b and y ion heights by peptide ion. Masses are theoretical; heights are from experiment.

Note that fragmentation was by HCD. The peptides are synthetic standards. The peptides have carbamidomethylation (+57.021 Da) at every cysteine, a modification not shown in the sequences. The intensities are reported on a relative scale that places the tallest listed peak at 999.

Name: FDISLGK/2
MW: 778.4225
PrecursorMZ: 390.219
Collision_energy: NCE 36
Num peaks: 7
147.113 210 y1
204.134 999 y2
263.103 170 b2
317.218 300 y3
404.250 450 y4
517.334 140 y5
632.361 100 y6

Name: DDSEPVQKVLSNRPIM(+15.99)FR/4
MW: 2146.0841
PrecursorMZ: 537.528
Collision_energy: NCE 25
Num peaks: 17
231.061 250 b2
318.093 40 b3
447.136 20 b4
459.599 30 y11 3+
475.255 10 y7 2+
502.285 20 y12 3+
518.771 150 y8 2+
535.308 50 y13 3+
567.659 919 y14 3+
575.313 150 y9 2+
610.673 100 y15 3+
624.848 60 y10 2+
639.684 999 y16 3+
678.026 70 y17 3+
688.895 30 y11 2+
752.924 30 y12 2+
850.985 40 y14 2+

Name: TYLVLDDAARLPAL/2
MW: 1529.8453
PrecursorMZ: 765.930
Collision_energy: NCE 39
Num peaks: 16
132.102 20 y1
203.139 30 y2
265.118 999 b2
300.192 190 y3
378.202 330 b3
413.276 40 y4
477.271 30 b4
569.377 60 y5
640.414 70 y6
711.451 320 y7
826.478 250 y8
941.505 300 y9
1054.589 380 y10
1118.584 60 b10
1153.658 200 y11
1266.742 90 y12

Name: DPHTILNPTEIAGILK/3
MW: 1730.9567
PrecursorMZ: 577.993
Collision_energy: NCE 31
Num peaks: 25
147.113 210 y1
187.144 40 y3 2+
213.087 40 b2
260.197 270 y2
339.184 30 b6 2+
350.146 100 b3
373.281 40 y3
396.206 70 b7 2+
430.302 290 y4
444.732 60 b8 2+
451.194 140 b4
471.287 749 y9 2+
501.340 360 y5
528.308 160 y10 2+
559.777 20 b10 2+
564.278 240 b5
614.424 539 y6
677.362 470 b6
743.466 999 y7
791.405 549 b7
844.514 400 y8
941.567 310 y9
989.505 10 b9
1055.609 20 y10
1118.548 40 b10

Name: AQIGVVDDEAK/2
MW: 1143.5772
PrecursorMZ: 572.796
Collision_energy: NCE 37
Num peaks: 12
147.113 60 y1
200.103 999 b2
218.150 150 y2
313.187 40 b3
347.193 90 y3
370.208 20 b4
462.219 190 y4
577.246 210 y5
676.315 280 y6
775.383 70 y7
832.405 500 y8
945.489 310 y9